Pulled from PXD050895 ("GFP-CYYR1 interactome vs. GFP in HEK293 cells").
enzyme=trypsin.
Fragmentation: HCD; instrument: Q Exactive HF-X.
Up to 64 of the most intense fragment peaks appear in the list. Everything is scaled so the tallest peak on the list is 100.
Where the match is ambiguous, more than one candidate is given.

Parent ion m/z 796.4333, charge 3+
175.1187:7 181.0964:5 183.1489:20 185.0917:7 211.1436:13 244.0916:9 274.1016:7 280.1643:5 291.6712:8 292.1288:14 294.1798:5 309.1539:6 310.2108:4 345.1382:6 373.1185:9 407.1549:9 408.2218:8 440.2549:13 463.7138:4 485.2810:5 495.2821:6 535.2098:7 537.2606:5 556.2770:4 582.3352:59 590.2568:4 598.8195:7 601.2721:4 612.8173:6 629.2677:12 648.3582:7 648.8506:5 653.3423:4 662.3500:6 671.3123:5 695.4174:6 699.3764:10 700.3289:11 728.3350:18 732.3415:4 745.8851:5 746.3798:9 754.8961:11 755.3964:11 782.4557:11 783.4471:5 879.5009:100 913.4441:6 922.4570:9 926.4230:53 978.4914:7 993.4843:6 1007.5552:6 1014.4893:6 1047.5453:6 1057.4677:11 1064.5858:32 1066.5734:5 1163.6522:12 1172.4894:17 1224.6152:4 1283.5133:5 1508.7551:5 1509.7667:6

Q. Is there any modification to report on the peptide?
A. Modifications to report: none.

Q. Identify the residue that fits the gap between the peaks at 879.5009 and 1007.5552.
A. Here the gap is 128.0543, a match for glutamine (Q) with its residue mass of 128.0586.

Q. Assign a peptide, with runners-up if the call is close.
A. {"SGEAFHVGKTPIVGQPSIPGGPVR": "99%"}

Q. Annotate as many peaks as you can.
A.
175.1187: y1+
183.1489: int. PI-CO
185.0917: int. PS
211.1436: int. PI
274.1016: b3+
291.6712: y6++
309.1539: int. PGGP
310.2108: int. PIV
345.1382: b4+
408.2218: int. PGGPV
440.2549: y9++
485.2810: y5+
495.2821: y10-H2O++
556.2770: b11++
582.3352: y6+
601.2721: a6+
612.8173: b12++
629.2677: b6+
653.3423: b13-H2O++
662.3500: b13++
695.4174: y7+
728.3350: b7+
745.8851: b15-H2O++
746.3798: b15-NH3++
754.8961: b15++
755.3964: b15++ iso1
782.4557: y8+
879.5009: y9+
913.4441: b9+
1007.5552: y10+
1014.4893: b10+
1047.5453: y11-NH3+
1064.5858: y11+
1163.6522: y12+
1224.6152: b12+

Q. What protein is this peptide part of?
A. Alpha-2-HS-glycoprotein (AHSG, P12763, Bos taurus), residues 325 to 348.

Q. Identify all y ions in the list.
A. y1, y5, y6, y7, y8, y9, y10, y11 and y12.

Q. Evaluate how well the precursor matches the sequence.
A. Calculation gives m/z 796.4325, hence an error of +1.0 ppm.